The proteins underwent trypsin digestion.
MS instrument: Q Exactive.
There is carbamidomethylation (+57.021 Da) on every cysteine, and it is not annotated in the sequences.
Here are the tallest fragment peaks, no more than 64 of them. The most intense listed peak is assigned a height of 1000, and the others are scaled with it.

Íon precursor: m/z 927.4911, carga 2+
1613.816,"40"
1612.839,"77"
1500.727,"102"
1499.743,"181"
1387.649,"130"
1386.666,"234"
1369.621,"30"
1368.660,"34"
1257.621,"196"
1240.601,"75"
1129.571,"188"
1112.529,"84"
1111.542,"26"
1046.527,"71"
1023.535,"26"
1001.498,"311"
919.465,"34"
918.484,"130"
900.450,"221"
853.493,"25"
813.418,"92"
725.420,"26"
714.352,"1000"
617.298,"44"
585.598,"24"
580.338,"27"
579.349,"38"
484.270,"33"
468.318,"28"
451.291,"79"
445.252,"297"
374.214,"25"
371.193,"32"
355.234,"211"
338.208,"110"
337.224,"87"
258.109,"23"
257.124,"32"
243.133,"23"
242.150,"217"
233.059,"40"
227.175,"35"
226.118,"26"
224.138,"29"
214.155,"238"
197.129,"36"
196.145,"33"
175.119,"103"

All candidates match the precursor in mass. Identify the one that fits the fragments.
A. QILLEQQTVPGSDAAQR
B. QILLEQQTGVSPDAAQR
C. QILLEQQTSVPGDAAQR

Option C.

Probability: 0.99
Labelled peaks:
  175.12 y_1
  374.21 y_3
  445.25 y_4
  617.30 y_6
  714.35 y_7
  813.42 y_8
  900.45 y_9
  1001.50 y_10
  1129.57 y_11
  1257.62 y_12
  1386.67 y_13
  1499.74 y_14
  1612.84 y_15
  242.15 b_2
  355.23 b_3
  468.32 b_4
  725.42 b_6
  1111.54 y_11-H2O
  1112.53 y_11-NH3
  1240.60 y_12-NH3
  1368.66 y_13-H2O
  1369.62 y_13-NH3
  224.14 b_2-H2O
  337.22 b_3-H2O
  338.21 b_3-NH3
  451.29 b_4-NH3
  579.35 b_5-H2O
  580.34 b_5-NH3
  1023.54 b_9-H2O
  214.16 a_2
  918.48 parent-H2O++
  197.13 internal VP
  227.18 internal IL
  243.13 internal LE
  257.12 internal QQ
  258.11 internal EQ
  371.19 internal LEQ